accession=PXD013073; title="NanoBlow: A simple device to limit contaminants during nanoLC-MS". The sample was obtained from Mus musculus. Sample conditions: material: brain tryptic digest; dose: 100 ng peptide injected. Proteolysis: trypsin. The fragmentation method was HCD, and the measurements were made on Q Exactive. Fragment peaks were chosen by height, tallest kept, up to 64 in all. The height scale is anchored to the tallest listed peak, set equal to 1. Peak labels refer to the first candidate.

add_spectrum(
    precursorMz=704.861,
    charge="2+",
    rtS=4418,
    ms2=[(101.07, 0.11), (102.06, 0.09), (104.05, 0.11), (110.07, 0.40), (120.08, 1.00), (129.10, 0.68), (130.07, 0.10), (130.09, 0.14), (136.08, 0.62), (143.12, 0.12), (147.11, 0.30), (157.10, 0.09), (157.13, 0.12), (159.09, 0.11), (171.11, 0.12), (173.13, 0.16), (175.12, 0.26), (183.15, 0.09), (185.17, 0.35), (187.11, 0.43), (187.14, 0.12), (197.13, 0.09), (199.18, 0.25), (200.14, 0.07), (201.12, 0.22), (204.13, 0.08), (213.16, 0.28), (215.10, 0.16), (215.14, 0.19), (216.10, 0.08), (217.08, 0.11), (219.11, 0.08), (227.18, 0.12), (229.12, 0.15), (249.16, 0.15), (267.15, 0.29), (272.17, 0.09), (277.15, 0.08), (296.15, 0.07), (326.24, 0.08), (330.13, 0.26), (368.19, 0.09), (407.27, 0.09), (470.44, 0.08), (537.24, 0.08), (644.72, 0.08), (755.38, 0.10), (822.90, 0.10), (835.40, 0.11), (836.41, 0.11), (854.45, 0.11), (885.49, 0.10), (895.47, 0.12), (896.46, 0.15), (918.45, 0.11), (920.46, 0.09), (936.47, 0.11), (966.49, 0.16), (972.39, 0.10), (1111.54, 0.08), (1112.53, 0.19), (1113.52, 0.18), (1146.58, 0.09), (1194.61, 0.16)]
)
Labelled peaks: 147.11: y1 +K | 407.27: y3 +LF | 895.47: y7 | 966.49: y8 +A | 1194.61: y10 +DL | 215.10: b2 +DV | 330.13: b3 +D | 129.10: y1-H2O | 130.09: y1-NH3 | 277.15: y2-NH3 | 187.11: a2 | 101.07: Imm-Q | 120.08: Imm-F
Candidate: DVDLAC(+57.02)QTVLFK (very strong, 99%)
Modified residues: carbamidomethylation on C6
Formula: C62H101N15O20S
Monoisotopic mass: 1407.7068 Da
Explained intensity: 34%
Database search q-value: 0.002
Observed mass: 1407.707 Da
Order not fixed by the main ion series: D1-V2, C6-V9, L10-F11